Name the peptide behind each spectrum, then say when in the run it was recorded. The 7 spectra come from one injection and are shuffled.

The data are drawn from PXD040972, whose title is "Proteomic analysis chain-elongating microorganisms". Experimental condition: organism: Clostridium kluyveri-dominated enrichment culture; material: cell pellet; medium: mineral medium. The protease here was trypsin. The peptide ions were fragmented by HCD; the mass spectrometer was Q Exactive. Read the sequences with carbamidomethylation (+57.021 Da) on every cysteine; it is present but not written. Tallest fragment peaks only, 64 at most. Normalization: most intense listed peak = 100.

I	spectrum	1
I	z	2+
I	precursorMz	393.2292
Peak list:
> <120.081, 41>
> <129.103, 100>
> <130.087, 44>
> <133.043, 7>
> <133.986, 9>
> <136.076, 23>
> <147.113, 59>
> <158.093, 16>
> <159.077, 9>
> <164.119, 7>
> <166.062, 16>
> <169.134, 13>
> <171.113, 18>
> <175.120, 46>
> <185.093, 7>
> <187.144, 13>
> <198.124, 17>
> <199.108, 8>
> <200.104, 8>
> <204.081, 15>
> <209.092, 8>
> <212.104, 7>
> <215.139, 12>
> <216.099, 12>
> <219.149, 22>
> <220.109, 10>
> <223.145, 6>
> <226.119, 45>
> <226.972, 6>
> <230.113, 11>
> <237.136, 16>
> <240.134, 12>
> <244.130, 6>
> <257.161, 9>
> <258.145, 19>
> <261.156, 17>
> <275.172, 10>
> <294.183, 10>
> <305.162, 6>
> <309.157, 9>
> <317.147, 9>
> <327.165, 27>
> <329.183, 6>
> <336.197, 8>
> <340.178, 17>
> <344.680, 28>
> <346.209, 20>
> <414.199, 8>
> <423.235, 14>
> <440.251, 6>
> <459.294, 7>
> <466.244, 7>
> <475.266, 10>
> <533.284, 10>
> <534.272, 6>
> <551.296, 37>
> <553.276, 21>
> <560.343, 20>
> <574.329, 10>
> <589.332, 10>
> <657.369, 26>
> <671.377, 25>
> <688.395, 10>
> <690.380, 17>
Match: PQTLAQK
How sure: firm, 99%
Alternatives: none found
Fragment ions:
129.103	y1-18
130.087	y1-17
147.113	y1
198.124	a2
209.092	b2-17
226.119	b2
257.161	y2-18
258.145	y2-17
275.172	y2
309.157	b3-18
327.165	b3
329.183	y3-17
346.209	y3
440.251	b4
459.294	y4
560.343	y5
671.377	y6-17
688.395	y6
Retention time: 3.8 min

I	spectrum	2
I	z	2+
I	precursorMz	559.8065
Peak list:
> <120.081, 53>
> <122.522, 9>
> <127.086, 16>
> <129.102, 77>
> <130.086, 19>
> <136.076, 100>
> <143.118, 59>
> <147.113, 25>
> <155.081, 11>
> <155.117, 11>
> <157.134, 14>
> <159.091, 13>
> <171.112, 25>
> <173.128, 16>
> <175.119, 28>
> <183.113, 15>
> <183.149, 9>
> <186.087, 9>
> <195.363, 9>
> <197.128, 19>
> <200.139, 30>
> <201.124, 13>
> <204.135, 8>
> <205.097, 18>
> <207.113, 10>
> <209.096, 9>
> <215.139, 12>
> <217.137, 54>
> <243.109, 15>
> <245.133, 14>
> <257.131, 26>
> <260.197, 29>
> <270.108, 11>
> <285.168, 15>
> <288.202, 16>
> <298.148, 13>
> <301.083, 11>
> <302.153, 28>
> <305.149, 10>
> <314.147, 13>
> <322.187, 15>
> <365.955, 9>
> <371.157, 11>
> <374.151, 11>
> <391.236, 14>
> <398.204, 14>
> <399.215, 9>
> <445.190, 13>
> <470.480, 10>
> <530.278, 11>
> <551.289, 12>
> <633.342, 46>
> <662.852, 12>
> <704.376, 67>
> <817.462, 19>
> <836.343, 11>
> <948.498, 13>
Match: GIMLAGGGAMLK
How sure: firm, 99%
Alternatives: none found
Fragment ions:
129.102	y1-18
130.086	y1-17
143.118	a2
147.113	y1
171.112	b2
186.087	AGG internal
243.109	AGGG internal
260.197	y2
302.153	b3
391.236	y3
551.289	prec-17^2+
633.342	y7
704.376	y8
817.462	y9
948.498	y10
Retention time: 73.0 min

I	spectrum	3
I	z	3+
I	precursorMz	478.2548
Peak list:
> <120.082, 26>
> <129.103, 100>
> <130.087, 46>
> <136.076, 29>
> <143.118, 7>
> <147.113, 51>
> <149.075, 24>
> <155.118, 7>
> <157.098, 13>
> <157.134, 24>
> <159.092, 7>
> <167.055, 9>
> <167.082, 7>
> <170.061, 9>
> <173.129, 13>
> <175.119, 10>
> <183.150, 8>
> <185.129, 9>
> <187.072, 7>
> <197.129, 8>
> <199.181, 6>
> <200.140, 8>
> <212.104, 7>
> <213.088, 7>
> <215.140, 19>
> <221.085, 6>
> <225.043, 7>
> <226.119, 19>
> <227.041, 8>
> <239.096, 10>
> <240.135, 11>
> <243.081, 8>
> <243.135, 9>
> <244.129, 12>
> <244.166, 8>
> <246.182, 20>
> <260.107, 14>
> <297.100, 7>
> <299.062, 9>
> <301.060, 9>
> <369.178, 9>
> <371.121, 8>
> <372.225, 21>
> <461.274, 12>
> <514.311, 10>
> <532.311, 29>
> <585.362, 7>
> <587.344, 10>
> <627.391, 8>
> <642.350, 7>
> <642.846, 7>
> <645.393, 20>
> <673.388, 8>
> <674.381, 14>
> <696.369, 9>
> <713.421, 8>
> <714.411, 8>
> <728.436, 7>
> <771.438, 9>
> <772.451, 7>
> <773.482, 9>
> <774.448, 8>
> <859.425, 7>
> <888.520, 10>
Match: MQEGVDKLANTVK
How sure: firm, 99%
Alternatives: none found
Fragment ions:
129.103	y1-18
130.087	y1-17
147.113	y1
243.081	b2-17
246.182	y2
260.107	b2
461.274	y4
532.311	y5
642.350	y12-18^2+
642.846	y12-17^2+
645.393	y6
888.520	y8
Retention time: 42.3 min

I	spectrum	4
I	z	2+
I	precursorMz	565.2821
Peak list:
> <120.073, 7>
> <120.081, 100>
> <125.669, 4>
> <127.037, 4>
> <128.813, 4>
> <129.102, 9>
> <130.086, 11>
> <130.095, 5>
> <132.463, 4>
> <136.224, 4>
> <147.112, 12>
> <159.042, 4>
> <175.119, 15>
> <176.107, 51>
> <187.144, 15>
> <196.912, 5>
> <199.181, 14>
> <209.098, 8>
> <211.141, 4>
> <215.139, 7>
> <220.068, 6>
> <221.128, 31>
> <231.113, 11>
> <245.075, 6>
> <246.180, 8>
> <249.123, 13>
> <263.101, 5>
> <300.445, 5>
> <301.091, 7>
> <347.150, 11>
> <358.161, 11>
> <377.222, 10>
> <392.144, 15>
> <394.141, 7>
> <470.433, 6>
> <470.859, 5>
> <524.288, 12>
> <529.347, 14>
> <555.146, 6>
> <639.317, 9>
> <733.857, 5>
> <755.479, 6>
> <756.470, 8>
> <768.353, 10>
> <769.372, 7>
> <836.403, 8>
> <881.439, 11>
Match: FTIEDFMVK
How sure: firm, 99%
Alternatives: none found
Fragment ions:
120.081	imm F
129.102	y1-18
130.086	y1-17
147.112	y1
187.144	TI-28 internal
215.139	TI internal
221.128	a2
231.113	b2-18
245.075	ED internal
246.180	y2
249.123	b2
263.101	DF internal
358.161	IED internal
377.222	y3
392.144	EDF internal
394.141	DFM internal
524.288	y4
639.317	y5
768.353	y6
881.439	y7
Retention time: 106.1 min

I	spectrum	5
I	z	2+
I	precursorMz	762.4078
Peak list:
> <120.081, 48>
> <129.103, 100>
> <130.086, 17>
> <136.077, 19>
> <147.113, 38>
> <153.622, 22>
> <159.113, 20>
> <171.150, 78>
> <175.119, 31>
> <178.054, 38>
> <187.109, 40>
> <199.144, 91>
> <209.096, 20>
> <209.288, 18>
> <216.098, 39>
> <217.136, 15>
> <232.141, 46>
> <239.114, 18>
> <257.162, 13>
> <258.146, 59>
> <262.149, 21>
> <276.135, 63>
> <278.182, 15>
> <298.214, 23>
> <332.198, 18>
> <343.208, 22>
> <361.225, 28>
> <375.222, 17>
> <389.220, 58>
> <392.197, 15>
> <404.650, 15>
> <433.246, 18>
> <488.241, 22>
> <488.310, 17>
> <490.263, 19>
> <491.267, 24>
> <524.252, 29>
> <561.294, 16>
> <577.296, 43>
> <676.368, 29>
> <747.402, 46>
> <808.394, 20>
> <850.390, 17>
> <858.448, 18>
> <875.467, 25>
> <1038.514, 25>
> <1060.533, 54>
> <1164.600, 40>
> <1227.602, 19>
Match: VVVSTYQAVSGTGQK
How sure: firm, 99%
Alternatives: none found
Fragment ions:
129.103	y1-18
130.086	y1-17
136.077	imm Y
147.113	y1
171.150	a2
199.144	b2
216.098	GTG internal
257.162	y2-18
258.146	y2-17
298.214	b3
332.198	y3
433.246	y4
490.263	y5
577.296	y6
676.368	y7
747.402	y8
858.448	y9-17
875.467	y9
1038.514	y10
Retention time: 43.0 min

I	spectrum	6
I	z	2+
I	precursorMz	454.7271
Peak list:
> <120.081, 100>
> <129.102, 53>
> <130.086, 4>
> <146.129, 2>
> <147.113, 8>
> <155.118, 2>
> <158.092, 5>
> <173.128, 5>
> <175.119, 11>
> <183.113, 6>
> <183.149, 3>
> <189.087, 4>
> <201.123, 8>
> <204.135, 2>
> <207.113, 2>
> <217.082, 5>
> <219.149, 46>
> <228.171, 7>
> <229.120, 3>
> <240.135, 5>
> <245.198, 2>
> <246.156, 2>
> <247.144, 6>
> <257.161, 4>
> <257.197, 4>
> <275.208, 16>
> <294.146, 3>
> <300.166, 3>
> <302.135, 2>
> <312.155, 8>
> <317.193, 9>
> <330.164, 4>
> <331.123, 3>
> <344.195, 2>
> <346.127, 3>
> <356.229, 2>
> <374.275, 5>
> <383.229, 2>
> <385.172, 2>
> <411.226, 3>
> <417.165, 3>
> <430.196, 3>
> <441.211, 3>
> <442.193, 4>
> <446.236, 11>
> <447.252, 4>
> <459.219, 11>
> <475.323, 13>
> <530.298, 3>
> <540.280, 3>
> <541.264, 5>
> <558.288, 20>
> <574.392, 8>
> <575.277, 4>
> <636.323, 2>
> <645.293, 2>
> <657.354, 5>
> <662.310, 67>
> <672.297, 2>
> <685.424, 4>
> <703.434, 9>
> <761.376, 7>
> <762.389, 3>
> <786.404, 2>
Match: FVSEEAAR
How sure: firm, 99%
Alternatives: none found
Fragment ions:
120.081	imm F
158.092	y1-17
175.119	y1
189.087	SE-28 internal
217.082	SE internal
219.149	a2
246.156	y2
247.144	b2
300.166	y3-17
317.193	y3
346.127	SEE internal
446.236	y4
575.277	y5
645.293	b6-18
662.310	y6
761.376	y7
Likely also present: KQSDVVEVTVKK [z=3] - y1 147.113, b2 257.161, y2 275.208, b3 344.195, y3 374.275, b4 459.219, y4 475.323, b5 558.288, y5 574.392, b6 657.354, y6 703.434, b7 786.404
Retention time: 15.4 min

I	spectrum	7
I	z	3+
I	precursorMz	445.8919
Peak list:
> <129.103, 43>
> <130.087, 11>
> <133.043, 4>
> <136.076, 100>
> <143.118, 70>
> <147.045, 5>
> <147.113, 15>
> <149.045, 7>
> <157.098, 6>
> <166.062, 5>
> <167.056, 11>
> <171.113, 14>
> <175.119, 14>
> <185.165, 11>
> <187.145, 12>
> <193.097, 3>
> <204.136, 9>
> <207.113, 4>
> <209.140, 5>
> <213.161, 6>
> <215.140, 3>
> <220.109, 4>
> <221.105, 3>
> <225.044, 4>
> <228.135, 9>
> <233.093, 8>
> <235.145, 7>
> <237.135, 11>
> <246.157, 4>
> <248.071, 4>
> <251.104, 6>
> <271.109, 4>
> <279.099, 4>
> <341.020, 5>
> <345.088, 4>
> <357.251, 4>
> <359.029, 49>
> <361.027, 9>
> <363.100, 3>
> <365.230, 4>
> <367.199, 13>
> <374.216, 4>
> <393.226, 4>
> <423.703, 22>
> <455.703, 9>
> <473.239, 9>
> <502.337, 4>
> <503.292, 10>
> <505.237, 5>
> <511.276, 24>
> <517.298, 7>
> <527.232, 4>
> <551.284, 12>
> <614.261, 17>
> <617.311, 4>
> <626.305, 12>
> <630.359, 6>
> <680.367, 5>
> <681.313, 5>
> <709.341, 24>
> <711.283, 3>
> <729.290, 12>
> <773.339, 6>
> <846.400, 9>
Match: GLGVVHM[+15.9949]DHQAR
How sure: firm, 99%
Alternatives: none found
Fragment ions:
143.118	a2
171.113	b2
175.119	y1
228.135	b3
246.157	y2
374.216	y3
393.226	GVVH internal
423.703	y7-64^2+
455.703	y7^2+
473.239	y8-64^2+
505.237	y8^2+
511.276	y4
626.305	y5
709.341	y6-64
773.339	y6
846.400	y7-64
Likely also present: YDSCYGK [z=2] - y1 147.113, y2 204.136, b2 279.099, y3 367.199, y4 527.232, y5 614.261, y6 729.290
Retention time: 9.9 min